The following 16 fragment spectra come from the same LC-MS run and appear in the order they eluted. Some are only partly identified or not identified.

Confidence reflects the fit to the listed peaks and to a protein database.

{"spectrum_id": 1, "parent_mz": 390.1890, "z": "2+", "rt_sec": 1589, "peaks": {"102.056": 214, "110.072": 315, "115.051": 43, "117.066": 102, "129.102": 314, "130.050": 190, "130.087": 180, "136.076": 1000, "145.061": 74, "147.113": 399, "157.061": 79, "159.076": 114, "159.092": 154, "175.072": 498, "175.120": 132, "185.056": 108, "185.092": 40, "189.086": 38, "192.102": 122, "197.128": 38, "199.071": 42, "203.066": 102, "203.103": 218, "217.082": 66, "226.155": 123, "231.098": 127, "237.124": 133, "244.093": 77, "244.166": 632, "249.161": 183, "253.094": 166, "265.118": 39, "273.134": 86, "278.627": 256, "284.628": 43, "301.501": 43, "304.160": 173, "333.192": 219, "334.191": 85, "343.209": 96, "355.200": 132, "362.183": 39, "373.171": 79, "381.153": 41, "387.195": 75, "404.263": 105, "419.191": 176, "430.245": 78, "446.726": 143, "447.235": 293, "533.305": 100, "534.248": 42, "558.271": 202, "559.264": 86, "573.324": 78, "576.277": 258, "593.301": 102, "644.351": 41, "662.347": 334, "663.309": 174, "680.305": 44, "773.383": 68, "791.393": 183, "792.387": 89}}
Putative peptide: none found
Neutral mass: 778.363 Da

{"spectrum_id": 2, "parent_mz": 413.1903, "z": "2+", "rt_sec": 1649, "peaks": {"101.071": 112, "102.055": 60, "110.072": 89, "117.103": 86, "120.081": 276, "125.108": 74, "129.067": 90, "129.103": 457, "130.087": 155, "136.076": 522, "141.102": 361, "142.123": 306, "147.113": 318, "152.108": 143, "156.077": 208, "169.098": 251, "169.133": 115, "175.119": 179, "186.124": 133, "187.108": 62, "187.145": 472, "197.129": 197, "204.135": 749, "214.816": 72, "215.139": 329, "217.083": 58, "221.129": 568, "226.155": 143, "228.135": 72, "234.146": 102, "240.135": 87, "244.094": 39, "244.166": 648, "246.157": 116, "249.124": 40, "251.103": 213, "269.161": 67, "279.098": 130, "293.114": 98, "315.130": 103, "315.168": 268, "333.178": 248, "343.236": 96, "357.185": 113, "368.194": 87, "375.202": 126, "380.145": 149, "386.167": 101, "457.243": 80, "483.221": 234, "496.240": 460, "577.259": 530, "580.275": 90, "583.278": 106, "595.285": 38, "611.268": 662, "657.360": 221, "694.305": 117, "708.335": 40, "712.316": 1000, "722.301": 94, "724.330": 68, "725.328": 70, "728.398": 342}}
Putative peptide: TFSDEAR
Reliability: 70%
Lower-ranked matches: something unlisted (prob. 30%)
Neutral mass: 824.366 Da
Fragment assignments:
ion	m/z
y1	175.119
y2	246.157
y3	375.202
y5	577.259
y6	724.330
b2	249.124
y3-H2O	357.185
a2	221.129
E immonium	102.055
F immonium	120.081

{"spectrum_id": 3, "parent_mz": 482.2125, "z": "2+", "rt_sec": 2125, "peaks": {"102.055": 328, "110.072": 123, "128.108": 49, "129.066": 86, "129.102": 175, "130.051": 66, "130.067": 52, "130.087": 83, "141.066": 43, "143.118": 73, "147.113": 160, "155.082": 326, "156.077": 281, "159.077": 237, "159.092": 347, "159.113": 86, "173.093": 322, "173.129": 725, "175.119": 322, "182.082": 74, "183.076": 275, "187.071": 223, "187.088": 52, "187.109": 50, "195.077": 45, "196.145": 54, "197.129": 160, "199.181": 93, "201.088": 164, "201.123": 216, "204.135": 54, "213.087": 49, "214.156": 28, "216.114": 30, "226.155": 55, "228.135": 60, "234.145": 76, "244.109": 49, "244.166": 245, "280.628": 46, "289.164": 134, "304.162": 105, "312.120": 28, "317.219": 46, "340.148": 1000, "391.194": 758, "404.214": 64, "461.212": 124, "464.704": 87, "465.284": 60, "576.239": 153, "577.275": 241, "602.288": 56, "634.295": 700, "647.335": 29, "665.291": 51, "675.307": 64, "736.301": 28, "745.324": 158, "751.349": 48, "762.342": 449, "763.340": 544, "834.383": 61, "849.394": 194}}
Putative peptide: EAEGWSER
Reliability: 99%
Mods: none
Protein match: Transport and Golgi organization protein 1 homolog (MIA3, A0A8V0YZN6)
Neutral mass: 962.410 Da
Fragment assignments:
ion	m/z
y1	175.119
y2	304.162
y3	391.194
y4	577.275
y5	634.295
y6	763.340
y7	834.383
b2	201.088
y4-NH3^2+	280.628
y6-H2O	745.324
b2-H2O	183.076
b3-H2O	312.120
a1	102.055
a2	173.093
W immonium	159.092

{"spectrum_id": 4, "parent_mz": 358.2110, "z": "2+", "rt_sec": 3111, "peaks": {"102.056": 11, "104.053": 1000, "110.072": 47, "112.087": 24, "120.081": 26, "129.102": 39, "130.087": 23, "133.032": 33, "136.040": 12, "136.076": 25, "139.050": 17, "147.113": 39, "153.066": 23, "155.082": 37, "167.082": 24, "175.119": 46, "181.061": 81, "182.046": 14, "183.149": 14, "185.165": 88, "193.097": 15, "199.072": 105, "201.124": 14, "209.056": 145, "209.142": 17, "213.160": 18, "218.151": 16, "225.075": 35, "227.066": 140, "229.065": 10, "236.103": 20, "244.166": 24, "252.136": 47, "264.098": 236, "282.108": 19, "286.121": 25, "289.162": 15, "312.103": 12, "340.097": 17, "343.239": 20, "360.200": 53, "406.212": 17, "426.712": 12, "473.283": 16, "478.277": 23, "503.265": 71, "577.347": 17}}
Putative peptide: LVPGMAK
Reliability: 45%
Lower-ranked matches: something unlisted (prob. 55%)
Neutral mass: 714.407 Da
Fragment assignments:
ion	m/z
y1	147.113
y2	218.151
y4	406.212
y5	503.265
y5^2+	252.136
b2	213.160
y1-H2O	129.102
y1-NH3	130.087
y2-NH3	201.124
a2	185.165
internal-PG	155.082
internal-PGM	286.121
M immonium	104.053

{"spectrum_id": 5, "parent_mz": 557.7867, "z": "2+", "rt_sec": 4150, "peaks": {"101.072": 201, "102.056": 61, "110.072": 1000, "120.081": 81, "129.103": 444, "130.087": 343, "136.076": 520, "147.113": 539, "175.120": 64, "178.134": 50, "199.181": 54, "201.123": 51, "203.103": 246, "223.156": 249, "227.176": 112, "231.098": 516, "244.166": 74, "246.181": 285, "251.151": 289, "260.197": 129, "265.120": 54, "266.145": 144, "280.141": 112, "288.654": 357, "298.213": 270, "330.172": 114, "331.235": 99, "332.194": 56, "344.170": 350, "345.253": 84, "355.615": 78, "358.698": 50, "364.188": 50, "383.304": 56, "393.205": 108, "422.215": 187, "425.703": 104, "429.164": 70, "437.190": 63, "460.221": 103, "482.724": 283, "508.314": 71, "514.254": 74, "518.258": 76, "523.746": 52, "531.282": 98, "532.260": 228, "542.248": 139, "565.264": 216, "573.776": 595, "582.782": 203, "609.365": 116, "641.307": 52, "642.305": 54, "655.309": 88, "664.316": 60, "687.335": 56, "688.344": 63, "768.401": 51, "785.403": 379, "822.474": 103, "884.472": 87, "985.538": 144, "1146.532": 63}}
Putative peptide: TEVPSEDLPK
Reliability: 85%
Lower-ranked matches: something unlisted (prob. 15%)
Mods: none
Protein match: CUE domain containing 2 (CUEDC2, A0A1D5P910)
Neutral mass: 1113.559 Da
Fragment assignments:
ion	m/z
y1	147.113
y2	244.166
y6	688.344
y7	785.403
y7^2+	393.205
y8	884.472
b2	231.098
b3	330.172
b5	514.254
y1-H2O	129.103
y1-NH3	130.087
a2	203.103
internal-PSED	429.164
internal-PSEDL	542.248
E immonium	102.056
Likely co-fragmented peptide: HLGNHQYNVTYVVK, charge 3, m/z 557.96; its peaks: y2 246.181, b2 251.151, y3 345.253, b4 422.215, y4 508.314, y5 609.365, b6 687.335, y7 822.474, y8 985.538

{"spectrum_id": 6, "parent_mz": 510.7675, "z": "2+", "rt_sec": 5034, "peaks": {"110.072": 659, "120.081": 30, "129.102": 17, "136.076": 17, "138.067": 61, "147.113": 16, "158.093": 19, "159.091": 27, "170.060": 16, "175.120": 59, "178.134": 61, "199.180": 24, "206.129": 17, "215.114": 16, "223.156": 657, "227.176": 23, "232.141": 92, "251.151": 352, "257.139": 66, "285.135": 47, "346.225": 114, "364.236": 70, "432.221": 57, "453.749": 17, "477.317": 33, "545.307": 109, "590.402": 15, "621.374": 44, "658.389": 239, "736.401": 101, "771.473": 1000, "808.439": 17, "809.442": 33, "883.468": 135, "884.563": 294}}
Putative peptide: HFDTVFVR
Reliability: 80%
Lower-ranked matches: something unlisted (prob. 20%)
Neutral mass: 1019.520 Da
Fragment assignments:
ion	m/z
y1	175.120
y5	621.374
y6	736.401
y7	883.468
b2	285.135
y1-NH3	158.093
a2	257.139
H immonium	110.072
F immonium	120.081

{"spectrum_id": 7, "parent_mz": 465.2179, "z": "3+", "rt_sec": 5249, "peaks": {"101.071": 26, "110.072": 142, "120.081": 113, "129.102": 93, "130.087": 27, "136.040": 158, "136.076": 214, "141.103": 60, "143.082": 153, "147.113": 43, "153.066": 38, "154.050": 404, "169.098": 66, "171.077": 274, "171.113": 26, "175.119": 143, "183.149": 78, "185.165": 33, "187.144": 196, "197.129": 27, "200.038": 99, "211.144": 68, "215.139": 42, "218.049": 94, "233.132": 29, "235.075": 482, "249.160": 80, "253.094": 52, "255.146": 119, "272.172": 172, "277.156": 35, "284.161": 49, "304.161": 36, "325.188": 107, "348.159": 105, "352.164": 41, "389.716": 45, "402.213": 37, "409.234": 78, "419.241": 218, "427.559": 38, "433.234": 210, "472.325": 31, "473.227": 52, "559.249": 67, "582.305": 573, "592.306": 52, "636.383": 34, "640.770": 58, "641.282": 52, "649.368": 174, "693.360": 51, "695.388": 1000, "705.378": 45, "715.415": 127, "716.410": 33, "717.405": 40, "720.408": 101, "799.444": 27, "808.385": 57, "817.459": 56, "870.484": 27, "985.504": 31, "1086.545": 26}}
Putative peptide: LYGDHDFLEER
Reliability: 90%
Mods: none
Protein match: CTP synthase (CTPS1, A0A8V0YQ26)
Neutral mass: 1392.632 Da
Fragment assignments:
ion	m/z
y1	175.119
y2	304.161
y5	693.360
y6	808.385
y7^2+	473.227
y9^2+	559.249
b2	277.156
a2	249.160
H immonium	110.072
F immonium	120.081
Y immonium	136.076

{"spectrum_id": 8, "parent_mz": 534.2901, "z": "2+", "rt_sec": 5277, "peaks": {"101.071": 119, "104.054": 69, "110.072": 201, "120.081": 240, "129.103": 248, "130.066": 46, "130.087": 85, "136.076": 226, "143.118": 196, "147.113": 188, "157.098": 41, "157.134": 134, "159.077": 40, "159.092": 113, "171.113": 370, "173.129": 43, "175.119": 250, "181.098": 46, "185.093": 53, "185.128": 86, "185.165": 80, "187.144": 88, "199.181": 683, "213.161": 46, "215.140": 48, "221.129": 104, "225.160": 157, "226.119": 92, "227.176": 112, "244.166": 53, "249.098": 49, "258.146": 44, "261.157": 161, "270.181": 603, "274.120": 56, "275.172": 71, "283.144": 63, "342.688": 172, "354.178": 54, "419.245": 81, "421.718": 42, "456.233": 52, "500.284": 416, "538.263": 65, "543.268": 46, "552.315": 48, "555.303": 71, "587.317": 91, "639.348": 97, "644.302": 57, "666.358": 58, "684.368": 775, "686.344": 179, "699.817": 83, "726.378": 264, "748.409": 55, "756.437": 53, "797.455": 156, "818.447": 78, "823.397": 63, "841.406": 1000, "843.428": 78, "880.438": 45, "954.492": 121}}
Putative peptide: LIDSSYLTR
Reliability: 95%
Mods: none
Neutral mass: 1066.566 Da
Fragment assignments:
ion	m/z
y1	175.119
y4	552.315
y5	639.348
y6	726.378
y7	841.406
y8	954.492
b2	227.176
y7-H2O	823.397
a2	199.181
Y immonium	136.076

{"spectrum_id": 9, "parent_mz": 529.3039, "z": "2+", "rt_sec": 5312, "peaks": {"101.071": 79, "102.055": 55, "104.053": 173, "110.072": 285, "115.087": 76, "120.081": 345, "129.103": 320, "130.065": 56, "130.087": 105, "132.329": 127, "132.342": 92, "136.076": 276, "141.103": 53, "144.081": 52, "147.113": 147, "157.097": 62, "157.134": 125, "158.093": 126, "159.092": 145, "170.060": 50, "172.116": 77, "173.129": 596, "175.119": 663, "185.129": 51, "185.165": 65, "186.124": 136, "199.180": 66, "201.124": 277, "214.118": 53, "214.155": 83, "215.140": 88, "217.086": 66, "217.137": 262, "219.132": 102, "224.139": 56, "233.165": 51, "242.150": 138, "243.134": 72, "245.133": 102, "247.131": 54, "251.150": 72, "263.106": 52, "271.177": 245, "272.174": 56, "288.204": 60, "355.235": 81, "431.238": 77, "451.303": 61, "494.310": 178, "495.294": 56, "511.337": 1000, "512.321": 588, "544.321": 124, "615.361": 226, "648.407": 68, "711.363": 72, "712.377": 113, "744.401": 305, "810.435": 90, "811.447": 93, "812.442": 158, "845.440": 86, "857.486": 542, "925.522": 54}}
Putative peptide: TVLEALQQR
Reliability: 95%
Mods: none
Neutral mass: 1056.593 Da
Fragment assignments:
ion	m/z
y1	175.119
y3	431.238
y4	544.321
y5	615.361
y6	744.401
y7	857.486
b2	201.124
y1-NH3	158.093
a2	173.129
Q immonium	101.071
E immonium	102.055

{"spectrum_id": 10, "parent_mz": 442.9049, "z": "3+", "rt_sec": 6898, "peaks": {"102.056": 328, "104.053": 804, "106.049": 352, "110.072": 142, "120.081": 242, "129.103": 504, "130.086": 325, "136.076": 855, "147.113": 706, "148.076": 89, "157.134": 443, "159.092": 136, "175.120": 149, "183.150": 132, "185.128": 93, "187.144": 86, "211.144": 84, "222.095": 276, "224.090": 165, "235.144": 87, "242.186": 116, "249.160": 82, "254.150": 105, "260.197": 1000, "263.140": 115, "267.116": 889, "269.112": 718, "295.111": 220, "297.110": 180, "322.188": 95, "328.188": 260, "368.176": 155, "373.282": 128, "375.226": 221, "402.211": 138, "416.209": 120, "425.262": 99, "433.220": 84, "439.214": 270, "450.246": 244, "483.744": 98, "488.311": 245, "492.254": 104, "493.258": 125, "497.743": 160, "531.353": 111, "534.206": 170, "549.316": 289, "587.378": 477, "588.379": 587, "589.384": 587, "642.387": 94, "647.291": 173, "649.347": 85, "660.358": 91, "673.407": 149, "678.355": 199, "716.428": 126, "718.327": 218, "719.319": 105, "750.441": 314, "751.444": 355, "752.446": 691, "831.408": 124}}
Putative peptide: MHVAPLEVQFR
Reliability: 99%
Mods: none
Neutral mass: 1325.693 Da
Fragment assignments:
ion	m/z
y1	175.120
y2	322.188
y3	450.246
y4	549.316
y5	678.355
b3	368.176
b4	439.214
b6	649.347
y3-NH3	433.220
E immonium	102.056
M immonium	104.053
H immonium	110.072
F immonium	120.081

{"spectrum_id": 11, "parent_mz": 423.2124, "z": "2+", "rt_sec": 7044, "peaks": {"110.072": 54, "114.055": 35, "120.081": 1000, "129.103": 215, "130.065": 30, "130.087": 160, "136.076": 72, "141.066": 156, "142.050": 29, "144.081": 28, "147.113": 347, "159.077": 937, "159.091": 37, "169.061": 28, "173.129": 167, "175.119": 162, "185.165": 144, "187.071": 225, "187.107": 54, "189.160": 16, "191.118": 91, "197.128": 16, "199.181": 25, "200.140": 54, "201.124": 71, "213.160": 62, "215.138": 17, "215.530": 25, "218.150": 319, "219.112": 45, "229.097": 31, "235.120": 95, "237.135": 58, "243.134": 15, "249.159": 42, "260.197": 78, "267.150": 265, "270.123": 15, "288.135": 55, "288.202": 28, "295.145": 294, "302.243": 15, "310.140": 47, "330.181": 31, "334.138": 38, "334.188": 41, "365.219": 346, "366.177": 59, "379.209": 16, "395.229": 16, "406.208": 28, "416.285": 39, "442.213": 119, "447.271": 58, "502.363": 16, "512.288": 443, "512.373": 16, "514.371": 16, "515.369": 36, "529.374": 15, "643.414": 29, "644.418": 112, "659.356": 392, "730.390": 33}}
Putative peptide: DAFFFAK
Reliability: 95%
Mods: none
Protein match: MICOS complex subunit MIC27 (APOOL, Q5ZK55)
Neutral mass: 844.410 Da
Fragment assignments:
ion	m/z
y1	147.113
y2	218.150
y3	365.219
y4	512.288
y5	659.356
y5^2+	330.181
y6	730.390
b2	187.071
b3	334.138
y1-H2O	129.103
y1-NH3	130.087
y2-H2O	200.140
y2-NH3	201.124
b2-H2O	169.061
a2	159.077
internal-AF-CO	191.118
internal-AF	219.112
internal-FF-CO	267.150
internal-FF	295.145
internal-FFF	442.213
F immonium	120.081

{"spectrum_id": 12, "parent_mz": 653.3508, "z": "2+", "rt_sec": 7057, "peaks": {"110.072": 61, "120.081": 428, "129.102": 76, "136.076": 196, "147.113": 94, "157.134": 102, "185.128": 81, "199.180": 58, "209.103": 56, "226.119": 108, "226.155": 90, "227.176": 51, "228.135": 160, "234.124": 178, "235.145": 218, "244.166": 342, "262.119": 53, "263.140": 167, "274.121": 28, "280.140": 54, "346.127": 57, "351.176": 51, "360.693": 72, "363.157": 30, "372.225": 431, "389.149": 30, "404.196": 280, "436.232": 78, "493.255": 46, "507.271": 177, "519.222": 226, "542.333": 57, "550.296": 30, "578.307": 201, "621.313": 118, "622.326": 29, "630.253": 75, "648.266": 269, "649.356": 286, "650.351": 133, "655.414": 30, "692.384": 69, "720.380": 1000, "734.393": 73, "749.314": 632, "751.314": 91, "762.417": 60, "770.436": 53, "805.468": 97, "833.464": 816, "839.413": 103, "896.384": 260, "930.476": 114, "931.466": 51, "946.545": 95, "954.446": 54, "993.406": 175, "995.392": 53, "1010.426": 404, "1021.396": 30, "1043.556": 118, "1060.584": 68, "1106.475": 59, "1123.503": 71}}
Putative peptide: VYLC[Carbamidomethyl]DIGIPQK
Reliability: 90%
Mods: carbamidomethylation on C4
Protein match: Enhancer of mRNA-decapping protein 3 (EDC3, Q5ZLS2)
Neutral mass: 1304.687 Da
Fragment assignments:
ion	m/z
y1	147.113
y3	372.225
y5	542.333
y6	655.414
y7	770.436
y8	930.476
y9	1043.556
b2	263.140
y1-H2O	129.102
a2	235.145
Y immonium	136.076
Likely co-fragmented peptide: VQAHAAAALINFTEDC[Carbamidomethyl]PK, charge 3, m/z 652.66; its peaks: b2 228.135, y2 244.166, y3 404.196, b4 436.232, b5 507.271, y4 519.222, b6 578.307, y5 648.266, b8 720.380, y6 749.314, b9 833.464, y7 896.384, b10 946.545, y8 1010.426, b11 1060.584, y9 1123.503

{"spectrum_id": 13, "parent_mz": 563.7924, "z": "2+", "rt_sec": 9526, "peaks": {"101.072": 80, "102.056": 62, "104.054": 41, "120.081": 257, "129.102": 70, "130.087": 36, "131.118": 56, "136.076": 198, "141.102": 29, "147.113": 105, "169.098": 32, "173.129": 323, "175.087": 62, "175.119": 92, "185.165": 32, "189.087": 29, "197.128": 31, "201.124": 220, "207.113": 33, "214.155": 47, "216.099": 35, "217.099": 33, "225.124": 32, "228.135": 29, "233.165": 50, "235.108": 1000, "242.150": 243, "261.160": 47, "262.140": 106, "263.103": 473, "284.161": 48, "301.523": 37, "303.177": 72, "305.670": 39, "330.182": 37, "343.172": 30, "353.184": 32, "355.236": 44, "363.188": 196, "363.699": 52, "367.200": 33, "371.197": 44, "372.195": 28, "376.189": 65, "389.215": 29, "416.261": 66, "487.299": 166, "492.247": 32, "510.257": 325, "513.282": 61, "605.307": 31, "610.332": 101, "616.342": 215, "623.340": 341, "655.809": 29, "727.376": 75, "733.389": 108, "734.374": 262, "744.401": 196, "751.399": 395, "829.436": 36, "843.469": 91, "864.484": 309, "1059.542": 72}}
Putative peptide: DFIQIFTDK
Reliability: 99%
Mods: none
Protein match: Microtubule associated protein 1S (MAP1S, A0A8V1AF10)
Neutral mass: 1125.570 Da
Fragment assignments:
ion	m/z
y1	147.113
y2	262.140
y3	363.188
y4	510.257
y5	623.340
y6	751.399
y7	864.484
b2	263.103
b3	376.189
y1-H2O	129.102
y1-NH3	130.087
y4-H2O	492.247
y6-H2O	733.389
y6-NH3	734.374
y6-H2O^2+	367.200
a2	235.108
internal-IQ-CO	214.155
internal-FI-CO	233.165
internal-IQ	242.150
internal-FI	261.160
internal-IQI	355.236
Q immonium	101.072
F immonium	120.081

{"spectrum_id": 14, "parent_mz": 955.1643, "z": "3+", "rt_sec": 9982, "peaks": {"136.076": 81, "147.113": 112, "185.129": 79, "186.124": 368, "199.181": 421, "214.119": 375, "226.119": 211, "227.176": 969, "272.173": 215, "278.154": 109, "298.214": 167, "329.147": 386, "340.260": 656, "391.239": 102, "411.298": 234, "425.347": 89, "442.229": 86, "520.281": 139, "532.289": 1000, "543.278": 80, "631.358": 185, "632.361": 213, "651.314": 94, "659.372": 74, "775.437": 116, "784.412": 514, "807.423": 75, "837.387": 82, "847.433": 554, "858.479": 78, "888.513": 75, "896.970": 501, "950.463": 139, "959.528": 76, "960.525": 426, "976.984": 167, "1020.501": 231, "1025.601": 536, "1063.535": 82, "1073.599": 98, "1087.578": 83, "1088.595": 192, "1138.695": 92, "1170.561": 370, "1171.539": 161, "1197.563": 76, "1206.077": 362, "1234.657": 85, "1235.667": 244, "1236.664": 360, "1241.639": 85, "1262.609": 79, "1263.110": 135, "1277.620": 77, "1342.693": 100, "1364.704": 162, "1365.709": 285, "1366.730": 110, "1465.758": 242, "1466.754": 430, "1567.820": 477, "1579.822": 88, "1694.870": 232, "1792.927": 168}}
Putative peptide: no peptide assigned
Neutral mass: 2862.471 Da

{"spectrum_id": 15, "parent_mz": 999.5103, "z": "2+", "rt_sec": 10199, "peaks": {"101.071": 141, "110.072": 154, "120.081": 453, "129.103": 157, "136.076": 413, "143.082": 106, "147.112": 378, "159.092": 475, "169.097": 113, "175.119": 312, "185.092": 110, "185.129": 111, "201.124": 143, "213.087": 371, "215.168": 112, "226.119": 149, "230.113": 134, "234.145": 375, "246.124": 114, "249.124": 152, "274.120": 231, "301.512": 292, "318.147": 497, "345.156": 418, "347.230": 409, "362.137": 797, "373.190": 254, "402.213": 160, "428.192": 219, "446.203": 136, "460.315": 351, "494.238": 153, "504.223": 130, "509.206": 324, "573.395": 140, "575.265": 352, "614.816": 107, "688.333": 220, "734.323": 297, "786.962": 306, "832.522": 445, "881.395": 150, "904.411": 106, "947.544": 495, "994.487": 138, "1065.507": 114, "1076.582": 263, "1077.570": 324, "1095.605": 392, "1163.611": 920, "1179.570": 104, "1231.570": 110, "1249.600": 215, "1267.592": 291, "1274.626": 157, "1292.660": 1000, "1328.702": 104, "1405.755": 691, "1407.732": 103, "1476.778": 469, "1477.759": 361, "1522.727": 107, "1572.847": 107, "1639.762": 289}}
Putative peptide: no confident match
Neutral mass: 1997.006 Da

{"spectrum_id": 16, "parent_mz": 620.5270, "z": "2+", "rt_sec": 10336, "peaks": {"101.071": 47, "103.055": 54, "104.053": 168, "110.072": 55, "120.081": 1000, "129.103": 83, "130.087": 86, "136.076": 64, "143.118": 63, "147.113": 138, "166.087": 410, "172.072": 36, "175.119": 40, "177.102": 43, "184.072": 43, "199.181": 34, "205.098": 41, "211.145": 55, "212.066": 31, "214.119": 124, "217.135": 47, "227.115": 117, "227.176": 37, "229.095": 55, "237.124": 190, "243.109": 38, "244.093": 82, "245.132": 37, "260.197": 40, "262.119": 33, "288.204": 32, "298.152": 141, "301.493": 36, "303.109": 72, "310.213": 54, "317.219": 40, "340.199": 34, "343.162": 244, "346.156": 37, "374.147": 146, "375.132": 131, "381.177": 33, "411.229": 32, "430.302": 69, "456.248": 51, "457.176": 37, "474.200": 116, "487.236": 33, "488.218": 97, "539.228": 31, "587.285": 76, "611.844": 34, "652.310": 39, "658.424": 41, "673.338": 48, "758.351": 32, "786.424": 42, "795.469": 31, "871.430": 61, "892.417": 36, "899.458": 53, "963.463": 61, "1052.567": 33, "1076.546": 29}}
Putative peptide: no peptide assigned
Neutral mass: 1239.039 Da

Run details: Experimental condition: organism: Gallus gallus; fraction: high-pH fraction 7. Digestion of the proteins employed trypsin. Spectra were acquired by HCD fragmentation; the instrument was Q Exactive.